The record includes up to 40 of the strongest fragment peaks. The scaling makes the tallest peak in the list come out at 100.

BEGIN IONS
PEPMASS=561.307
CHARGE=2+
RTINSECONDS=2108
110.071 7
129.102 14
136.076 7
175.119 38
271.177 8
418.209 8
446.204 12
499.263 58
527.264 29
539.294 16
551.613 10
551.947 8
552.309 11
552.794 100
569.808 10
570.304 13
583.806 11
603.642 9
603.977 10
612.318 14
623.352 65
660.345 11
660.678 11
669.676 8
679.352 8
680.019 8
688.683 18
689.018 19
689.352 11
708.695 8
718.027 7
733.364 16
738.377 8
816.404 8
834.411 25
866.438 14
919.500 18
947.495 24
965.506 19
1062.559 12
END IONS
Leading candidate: RVQDAYTLR (prob. 99%)
Modifications: none
Chemical formula: C48H80N16O15
Intensity explained: 61%
Bond coverage: 8 of 8
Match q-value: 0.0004
Stretches of unproven order: none
Annotated peaks:
ion	m/z
imm Y	136.08
y1	175.12
y2-NH3	271.18
b4	499.26
y4	552.31
precursor-NH3 2+	552.79
b5	570.30
y5	623.35
b6	733.36
y6	738.38
b7-H2O	816.40
b7	834.41
y7	866.44
a8	919.50
b8	947.50
y8	965.51

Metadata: The biological source of the sample is Homo sapiens. These are peptides measured without any protease digest. Fragmentation was carried out by HCD, with Orbitrap Fusion Lumos as the instrument.